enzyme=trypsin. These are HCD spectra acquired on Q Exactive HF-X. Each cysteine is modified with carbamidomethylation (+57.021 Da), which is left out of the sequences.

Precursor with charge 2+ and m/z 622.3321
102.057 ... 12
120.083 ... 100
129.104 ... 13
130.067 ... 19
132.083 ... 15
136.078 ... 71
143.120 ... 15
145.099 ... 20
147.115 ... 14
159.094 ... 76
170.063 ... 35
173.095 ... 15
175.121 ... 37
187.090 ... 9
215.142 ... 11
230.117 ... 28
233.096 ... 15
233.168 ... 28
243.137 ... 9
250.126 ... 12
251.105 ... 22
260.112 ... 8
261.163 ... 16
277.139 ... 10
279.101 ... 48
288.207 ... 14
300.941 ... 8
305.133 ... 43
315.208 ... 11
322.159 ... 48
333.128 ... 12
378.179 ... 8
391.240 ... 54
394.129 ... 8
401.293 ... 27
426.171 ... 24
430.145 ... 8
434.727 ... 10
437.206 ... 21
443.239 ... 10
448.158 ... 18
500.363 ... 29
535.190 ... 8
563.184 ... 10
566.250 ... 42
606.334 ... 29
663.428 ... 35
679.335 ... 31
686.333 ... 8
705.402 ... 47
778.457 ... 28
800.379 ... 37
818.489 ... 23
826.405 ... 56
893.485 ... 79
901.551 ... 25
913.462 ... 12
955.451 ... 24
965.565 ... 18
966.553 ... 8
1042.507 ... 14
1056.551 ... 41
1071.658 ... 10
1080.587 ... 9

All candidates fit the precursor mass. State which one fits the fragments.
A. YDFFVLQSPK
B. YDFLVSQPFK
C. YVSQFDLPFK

It's B: YDFLVSQPFK. Matches (b and y ions) = 6 for A, 8 for B and 3 for C.

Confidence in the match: very strong, 99%
Explained peaks:
- y1+ +K, 147.12
- y3+ +PF, 391.24
- y5+ +SQ, 606.33
- y6+ +V, 705.40
- y7+ +L, 818.49
- y8+ +F, 965.57
- y9+ +D, 1080.59
- b2+ +YD, 279.10
- b3+ +F, 426.17
- y1-H2O+, 129.10
- a2+, 251.11
- imm. F, 120.08
- imm. Y, 136.08
Probably co-isolated: LTNHGYNIEFIEMMR (3+), giving y1+ 175.12, b2+ 215.14, y3+ 437.21, y4+ 566.25, y5+ 679.34, b6+ 686.33, b7+ 800.38, y6+ 826.41, b8+ 913.46, y7+ 955.45, b9+ 1042.51